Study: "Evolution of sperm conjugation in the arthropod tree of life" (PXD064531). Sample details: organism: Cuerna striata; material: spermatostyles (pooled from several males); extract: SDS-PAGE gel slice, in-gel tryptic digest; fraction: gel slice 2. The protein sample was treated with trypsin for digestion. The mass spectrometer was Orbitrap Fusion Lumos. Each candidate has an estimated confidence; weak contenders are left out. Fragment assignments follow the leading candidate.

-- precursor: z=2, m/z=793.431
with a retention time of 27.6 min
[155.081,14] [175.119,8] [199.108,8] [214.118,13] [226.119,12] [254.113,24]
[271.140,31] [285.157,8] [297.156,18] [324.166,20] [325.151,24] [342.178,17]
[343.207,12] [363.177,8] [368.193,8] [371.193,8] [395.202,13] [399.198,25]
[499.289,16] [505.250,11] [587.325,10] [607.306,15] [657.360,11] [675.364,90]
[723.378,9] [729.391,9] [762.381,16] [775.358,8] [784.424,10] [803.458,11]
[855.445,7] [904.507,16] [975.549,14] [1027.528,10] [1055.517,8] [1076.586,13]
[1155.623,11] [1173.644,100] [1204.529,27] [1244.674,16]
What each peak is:
* 675.36 = y7
* 803.46 = y8
* 904.51 = y9
* 975.55 = y10
* 1076.59 = y11
* 1173.64 = y12
* 587.33 = y12++
* 1244.67 = y13
* 729.39 = y16++
* 271.14 = b3
* 342.18 = b4
* 657.36 = y7-H2O
* 1155.62 = y12-H2O
* 254.11 = b3-NH3
* 324.17 = b4-H2O
* 325.15 = b4-NH3
* 395.20 = b5-H2O
* 784.42 = precursor-H2O++
* 199.11 = int. PT
* 214.12 = int. AAA
* 285.16 = int. AAAA
* 371.19 = int. PTAT
* 499.29 = int. PTATK
Match: QAAAAPTATKPTSATAK
Posterior probability: 0.99
Runners-up: nothing close
Modified residues: none; Cleavages seen: 9 of 16; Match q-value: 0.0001; Protein: Uncharacterized protein (g.14611, A0A1B6H237); Location: 95-111